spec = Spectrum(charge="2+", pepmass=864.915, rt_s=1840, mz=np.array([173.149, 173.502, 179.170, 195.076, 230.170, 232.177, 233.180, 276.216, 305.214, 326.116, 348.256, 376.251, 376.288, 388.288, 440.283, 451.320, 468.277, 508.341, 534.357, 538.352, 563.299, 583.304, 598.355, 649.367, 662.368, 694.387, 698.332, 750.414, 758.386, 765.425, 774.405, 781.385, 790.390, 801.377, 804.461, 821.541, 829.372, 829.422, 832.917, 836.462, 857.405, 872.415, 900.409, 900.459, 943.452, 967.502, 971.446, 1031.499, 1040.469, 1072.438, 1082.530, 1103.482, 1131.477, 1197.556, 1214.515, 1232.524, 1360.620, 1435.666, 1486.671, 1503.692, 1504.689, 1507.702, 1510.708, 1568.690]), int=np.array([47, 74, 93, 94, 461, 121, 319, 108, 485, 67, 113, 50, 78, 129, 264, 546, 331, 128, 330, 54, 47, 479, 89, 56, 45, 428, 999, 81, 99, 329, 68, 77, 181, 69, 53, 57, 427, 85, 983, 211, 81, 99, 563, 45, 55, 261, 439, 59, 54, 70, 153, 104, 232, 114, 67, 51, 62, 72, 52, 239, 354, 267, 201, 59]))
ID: [TMTpro]-YDDMAAC[Carbamidomethyl]M[Oxidation]K[TMTpro]
Probability correct: 99%
Other candidates: none close
Mods: a TMTpro tag on the N-terminus, carbamidomethylation on C7, oxidation on M8 and a TMTpro tag on K9
Backbone bonds with an ion: 8 of 8
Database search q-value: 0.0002
Source protein: 14-3-3 protein zeta/delta (Ywhaz, P63102)
Interpreted peaks: 305.214 -> tag ion | 440.283 -> a1 | 451.320 -> y1 | 468.277 -> b1 | 534.357 -> y2-CH4SO | 583.304 -> b2 | 598.355 -> y2 | 694.387 -> y3-CH4SO | 698.332 -> b3 | 758.386 -> y3 | 765.425 -> y4-CH4SO | 801.377 -> a4 | 829.372 -> b4 | 829.422 -> y4 | 832.917 -> p-CH4SO^2 | 836.462 -> y5-CH4SO | 872.415 -> a5 | 900.409 -> b5 | 900.459 -> y5 | 943.452 -> a6 | 967.502 -> y6-CH4SO | 971.446 -> b6 | 1031.499 -> y6 | 1082.530 -> y7-CH4SO | 1103.482 -> a7 | 1131.477 -> b7 | 1197.556 -> y8-CH4SO | 1214.515 -> b8-CH4SO

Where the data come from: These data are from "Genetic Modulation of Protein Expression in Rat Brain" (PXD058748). Sample source (organism): Rattus norvegicus. Conditions of this sample: material: whole brain. Cleavage enzyme: trypsin. The mass spectrometer used was Orbitrap Fusion, with HCD as the fragmentation method.